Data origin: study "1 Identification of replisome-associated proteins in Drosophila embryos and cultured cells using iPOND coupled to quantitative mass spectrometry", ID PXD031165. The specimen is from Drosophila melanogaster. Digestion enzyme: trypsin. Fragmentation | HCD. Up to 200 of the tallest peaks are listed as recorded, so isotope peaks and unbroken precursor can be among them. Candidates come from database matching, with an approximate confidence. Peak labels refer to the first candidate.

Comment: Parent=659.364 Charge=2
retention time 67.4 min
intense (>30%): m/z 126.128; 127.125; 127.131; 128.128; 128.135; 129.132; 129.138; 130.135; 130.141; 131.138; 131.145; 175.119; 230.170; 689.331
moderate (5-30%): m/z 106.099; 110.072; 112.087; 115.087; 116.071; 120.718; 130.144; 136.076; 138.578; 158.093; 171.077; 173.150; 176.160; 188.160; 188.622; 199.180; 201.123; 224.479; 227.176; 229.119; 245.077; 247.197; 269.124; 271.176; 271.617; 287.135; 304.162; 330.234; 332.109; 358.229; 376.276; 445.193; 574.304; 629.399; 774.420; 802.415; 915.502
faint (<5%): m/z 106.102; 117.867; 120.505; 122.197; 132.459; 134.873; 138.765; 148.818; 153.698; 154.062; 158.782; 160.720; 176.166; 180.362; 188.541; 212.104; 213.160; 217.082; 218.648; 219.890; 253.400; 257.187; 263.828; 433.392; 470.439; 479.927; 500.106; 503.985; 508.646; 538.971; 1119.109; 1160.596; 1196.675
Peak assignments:
* 112.087 = imm(R-NH3)
* 126.128 = reporter ion
* 127.125 = reporter ion
* 127.131 = reporter ion
* 128.128 = reporter ion
* 128.135 = reporter ion
* 129.132 = reporter ion
* 129.138 = reporter ion
* 130.135 = reporter ion
* 130.141 = reporter ion
* 130.144 = reporter ion
* 131.138 = reporter ion
* 131.145 = reporter ion
* 158.093 = y1-NH3
* 175.119 = y1
* 230.170 = cleaved tag
* 287.135 = y2-NH3
* 304.162 = y2
* 330.234 = a1
* 332.109 = internal SED
* 358.229 = b1
* 445.193 = internal SEDL
* 574.304 = b3
* 629.399 = y5
* 689.331 = b4
* 774.420 = a5
* 802.415 = b5
* 915.502 = b6
Candidate peptides:
- (tmt)-QSEDLLVER (prob. 0.99)
Modified residues: a TMT 6/10/11-plex tag on the N-terminus
Calculated monoisotopic mass: 1316.7139 Da
Share of listed intensity explained: 74%
Bond coverage: 7 of 8
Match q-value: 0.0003
Order not shown by the fragments: S2-E3